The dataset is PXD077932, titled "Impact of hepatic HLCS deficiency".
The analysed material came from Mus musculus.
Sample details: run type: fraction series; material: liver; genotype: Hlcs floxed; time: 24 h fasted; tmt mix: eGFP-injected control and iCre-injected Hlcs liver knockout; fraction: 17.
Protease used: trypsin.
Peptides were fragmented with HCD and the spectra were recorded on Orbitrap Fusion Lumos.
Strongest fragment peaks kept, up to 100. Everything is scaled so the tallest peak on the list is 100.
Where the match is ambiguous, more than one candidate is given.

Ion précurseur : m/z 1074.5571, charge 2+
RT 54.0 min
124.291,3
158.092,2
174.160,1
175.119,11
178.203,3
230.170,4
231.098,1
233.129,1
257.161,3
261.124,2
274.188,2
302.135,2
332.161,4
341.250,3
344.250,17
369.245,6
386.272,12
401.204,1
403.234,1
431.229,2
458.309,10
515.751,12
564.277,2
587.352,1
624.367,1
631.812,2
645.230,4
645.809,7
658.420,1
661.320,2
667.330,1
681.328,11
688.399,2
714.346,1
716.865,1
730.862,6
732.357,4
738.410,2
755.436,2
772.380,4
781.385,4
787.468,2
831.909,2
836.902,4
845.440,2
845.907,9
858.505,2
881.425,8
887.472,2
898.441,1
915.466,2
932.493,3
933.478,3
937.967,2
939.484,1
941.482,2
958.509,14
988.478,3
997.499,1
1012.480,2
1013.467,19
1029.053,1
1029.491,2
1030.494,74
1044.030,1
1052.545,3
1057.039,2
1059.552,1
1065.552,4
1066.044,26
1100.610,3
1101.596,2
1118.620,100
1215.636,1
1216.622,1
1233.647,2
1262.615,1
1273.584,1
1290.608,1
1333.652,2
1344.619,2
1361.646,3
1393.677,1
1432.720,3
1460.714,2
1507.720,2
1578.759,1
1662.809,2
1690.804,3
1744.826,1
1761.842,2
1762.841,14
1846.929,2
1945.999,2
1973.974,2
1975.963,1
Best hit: (+229.16)-RPSANC(+57.02)DPYAVTEAIVR
Estimated probability: 0.99
Other possibilities: none in contention
Mods: a TMT 6/10/11-plex tag on the N-terminus and carbamidomethylation on C6
Calculated monoisotopic mass: 2147.0996 Da
Precursor mass error: +0.0 ppm
Backbone bonds with an ion: 15 of 16
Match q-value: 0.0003
Precursor neutral mass: 2147.100 Da
Order not shown by the fragments: P2-S3
Fragment annotation: y1 at 175.119 | y2 at 274.188 | y4 at 458.309 | y5 at 587.352 | y6 at 688.399 | y7 at 787.468 | y8 at 858.505 | y10 at 1118.620 | y11 at 1233.647 | y12 at 1393.677 | y13 at 1507.720 | y14 at 1578.759 | y16 at 1762.841 | b1 at 386.272 | b5 at 755.436 | b6 at 915.466 | b7 at 1030.494 | b8^2 at 564.277 | b9 at 1290.608 | b9^2 at 645.809 | b10 at 1361.646 | b10^2 at 681.328 | b11 at 1460.714 | b11^2 at 730.862 | b12^2 at 781.385 | b13 at 1690.804 | b13^2 at 845.907 | b14 at 1761.842 | b14^2 at 881.425 | b15^2 at 937.967 | y1-NH3 at 158.092 | y2-NH3 at 257.161 | y10-H2O at 1100.610 | y10-NH3 at 1101.596 | y11-H2O at 1215.636 | y11-NH3 at 1216.622 | b4-NH3 at 624.367 | b5-NH3 at 738.410 | b6-NH3 at 898.441 | b7-H2O at 1012.480 | b7-NH3 at 1013.467 | b9-NH3 at 1273.584 | b10-NH3 at 1344.619 | b12-H2O^2 at 772.380 | b13-H2O^2 at 836.902 | b14-NH3 at 1744.826 | a6 at 887.472 | a9 at 1262.615 | a10 at 1333.652 | a11 at 1432.720 | a13 at 1662.809 | p-H2O^2 at 1065.552 | p-NH3^2 at 1066.044 | TE internal at 231.098 | PY-CO internal at 233.129 | PY internal at 261.124 | TEA internal at 302.135 | PYA internal at 332.161 | AVTE internal at 401.204 | PYAV internal at 431.229 | PSANC(+57.02)D internal at 645.230 | PYAVTE internal at 661.320 | tag ion at 230.170